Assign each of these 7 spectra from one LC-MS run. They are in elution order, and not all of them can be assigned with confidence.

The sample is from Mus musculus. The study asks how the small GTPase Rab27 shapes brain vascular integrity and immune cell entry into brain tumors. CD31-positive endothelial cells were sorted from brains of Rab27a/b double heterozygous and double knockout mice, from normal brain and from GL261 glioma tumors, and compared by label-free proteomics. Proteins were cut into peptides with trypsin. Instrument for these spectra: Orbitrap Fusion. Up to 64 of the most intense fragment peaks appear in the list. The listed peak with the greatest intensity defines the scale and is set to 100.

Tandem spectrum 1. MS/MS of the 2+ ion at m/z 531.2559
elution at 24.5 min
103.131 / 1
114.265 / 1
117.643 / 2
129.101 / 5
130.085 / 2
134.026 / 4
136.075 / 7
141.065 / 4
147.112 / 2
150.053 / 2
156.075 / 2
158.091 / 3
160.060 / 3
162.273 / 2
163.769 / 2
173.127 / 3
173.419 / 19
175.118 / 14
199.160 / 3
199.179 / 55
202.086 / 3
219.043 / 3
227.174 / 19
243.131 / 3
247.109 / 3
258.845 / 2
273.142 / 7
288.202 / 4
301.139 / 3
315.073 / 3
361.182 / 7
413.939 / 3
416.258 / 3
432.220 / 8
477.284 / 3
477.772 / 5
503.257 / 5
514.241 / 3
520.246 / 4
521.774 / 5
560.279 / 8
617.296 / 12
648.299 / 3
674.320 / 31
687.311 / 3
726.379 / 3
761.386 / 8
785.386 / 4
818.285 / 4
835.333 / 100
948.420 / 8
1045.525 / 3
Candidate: LLC[+58.0055]GGGAAADR - very likely, 90%
What each peak is:
  158.091 y1-NH3
  175.118 y1
  199.179 a2
  219.043 int C[+58.0055]G
  227.174 b2
  361.182 y3
  432.220 y4
  503.257 y5
  560.279 y6
  617.296 y7
  674.320 y8
  835.333 y9
  948.420 y10

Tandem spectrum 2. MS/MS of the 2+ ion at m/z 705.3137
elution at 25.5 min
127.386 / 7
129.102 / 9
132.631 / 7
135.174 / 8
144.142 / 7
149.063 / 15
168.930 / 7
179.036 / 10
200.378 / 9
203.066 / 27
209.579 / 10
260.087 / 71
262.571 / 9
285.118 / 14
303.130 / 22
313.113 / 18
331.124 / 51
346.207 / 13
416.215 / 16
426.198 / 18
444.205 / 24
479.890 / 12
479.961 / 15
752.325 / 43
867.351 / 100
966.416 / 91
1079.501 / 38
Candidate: SDGALVDC[+58.0055]GTSAQK - very likely, 90%
What each peak is:
  129.102 y1-H2O
  203.066 b2
  260.087 b3
  303.130 a4
  313.113 b4-H2O
  331.124 b4
  346.207 y3
  416.215 y4-NH3
  426.198 b5-H2O
  444.205 b5
  752.325 y7
  867.351 y8
  966.416 y9
  1079.501 y10

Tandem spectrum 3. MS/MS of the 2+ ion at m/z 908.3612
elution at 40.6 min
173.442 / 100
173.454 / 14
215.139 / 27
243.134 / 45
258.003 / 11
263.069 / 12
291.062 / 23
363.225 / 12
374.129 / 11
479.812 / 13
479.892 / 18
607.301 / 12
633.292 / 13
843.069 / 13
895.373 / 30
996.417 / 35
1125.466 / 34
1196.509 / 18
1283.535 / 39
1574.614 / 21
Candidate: IEC[+58.0055]ESAETTEDC[+58.0055]IEK - very likely, 90%
What each peak is:
  215.139 a2
  243.134 b2
  895.373 y7
  996.417 y8
  1125.466 y9
  1196.509 y10
  1283.535 y11

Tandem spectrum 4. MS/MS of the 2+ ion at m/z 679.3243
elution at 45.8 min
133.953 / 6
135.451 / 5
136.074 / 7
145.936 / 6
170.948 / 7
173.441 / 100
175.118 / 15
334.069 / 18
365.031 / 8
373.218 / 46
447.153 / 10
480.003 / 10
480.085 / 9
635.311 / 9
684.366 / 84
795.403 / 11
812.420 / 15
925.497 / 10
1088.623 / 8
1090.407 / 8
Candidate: VGC[+58.0055]DLQPVDPTR - very likely, 90%
What each peak is:
  175.118 y1
  334.069 int GC[+58.0055]D
  373.218 y3
  447.153 int GC[+58.0055]DL
  684.366 y6
  795.403 y7-NH3
  812.420 y7
  925.497 y8

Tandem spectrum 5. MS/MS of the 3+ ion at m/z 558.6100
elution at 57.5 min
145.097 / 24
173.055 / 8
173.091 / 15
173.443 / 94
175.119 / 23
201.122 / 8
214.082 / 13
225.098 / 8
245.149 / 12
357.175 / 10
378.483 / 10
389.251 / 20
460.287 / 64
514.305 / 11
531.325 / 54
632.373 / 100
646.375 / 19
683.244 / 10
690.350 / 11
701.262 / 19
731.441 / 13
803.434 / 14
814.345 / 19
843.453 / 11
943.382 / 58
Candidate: LDSHSC[+58.0055]LEVTAATLR - very likely, 90%
What each peak is:
  145.097 int TA-CO
  173.091 int TA
  175.119 y1
  201.122 a2
  225.098 int SH
  389.251 y3
  460.287 y4
  531.325 y5
  632.373 y6
  683.244 b6-H2O
  701.262 b6
  731.441 y7
  814.345 b7
  843.453 y8-NH3
  943.382 b8

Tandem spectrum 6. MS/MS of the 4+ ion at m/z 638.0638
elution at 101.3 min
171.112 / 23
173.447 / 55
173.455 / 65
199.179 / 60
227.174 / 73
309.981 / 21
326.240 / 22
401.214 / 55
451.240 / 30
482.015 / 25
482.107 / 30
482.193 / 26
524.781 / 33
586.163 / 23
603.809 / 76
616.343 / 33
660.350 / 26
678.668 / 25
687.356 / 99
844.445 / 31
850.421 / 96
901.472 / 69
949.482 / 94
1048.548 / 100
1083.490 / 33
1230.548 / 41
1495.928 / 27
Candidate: VASILHDDC[+58.0055]AFLSAFGDLSKPER - very likely, 90%
What each peak is:
  171.112 b2
  199.179 int IL-CO
  227.174 int IL
  401.214 y3
  451.240 y8^2
  524.781 y9^2
  603.809 y11^2
  616.343 y5
  660.350 y12^2
  844.445 y7
  850.421 parent^3
  901.472 y8
  1048.548 y9
  1083.490 b10
  1230.548 b11

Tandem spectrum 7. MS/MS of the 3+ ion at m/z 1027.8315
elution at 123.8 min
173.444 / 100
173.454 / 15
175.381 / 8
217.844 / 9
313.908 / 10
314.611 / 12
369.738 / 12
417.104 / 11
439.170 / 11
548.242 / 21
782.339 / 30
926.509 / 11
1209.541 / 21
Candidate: AQLGIVSQEPILFDC[+58.0055]SIAENIAYGDNSR - toss-up, 60%
What each peak is:
  548.242 y5
  782.339 y7
  926.509 b9
  1209.541 y11